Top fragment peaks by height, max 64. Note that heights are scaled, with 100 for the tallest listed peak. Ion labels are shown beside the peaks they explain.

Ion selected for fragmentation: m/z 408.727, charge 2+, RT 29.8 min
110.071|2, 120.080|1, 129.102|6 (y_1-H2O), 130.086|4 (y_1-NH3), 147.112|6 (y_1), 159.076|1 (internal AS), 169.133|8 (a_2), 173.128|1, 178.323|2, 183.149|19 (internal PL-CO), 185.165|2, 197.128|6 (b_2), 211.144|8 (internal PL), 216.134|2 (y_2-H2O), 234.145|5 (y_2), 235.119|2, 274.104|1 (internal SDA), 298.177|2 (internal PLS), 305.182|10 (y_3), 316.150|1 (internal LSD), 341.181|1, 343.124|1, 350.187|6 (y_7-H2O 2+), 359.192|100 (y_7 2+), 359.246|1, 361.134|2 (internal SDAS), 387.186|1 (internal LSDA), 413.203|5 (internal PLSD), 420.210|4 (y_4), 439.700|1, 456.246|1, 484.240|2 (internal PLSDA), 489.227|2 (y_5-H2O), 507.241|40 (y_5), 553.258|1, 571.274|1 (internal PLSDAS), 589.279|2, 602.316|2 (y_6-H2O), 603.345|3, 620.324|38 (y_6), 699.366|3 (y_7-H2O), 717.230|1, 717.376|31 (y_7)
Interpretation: VPLSDASK 0.99
Mods: none
Formula: C35H61N9O13
Calculated monoisotopic mass: 815.4389 Da
Intensity explained: 93%
Bonds covered: 7 of 7
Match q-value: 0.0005
Residues whose order the peaks leave open: none

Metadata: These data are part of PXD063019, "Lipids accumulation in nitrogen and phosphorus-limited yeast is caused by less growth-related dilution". Species in the dataset: Yarrowia lipolytica and Rhodotorula toruloides. The sample: strain: IFO0880; material: cells; method: label-free data-dependent acquisition, Orbitrap Fusion Lumos. Protease: trypsin. Frag. method: HCD.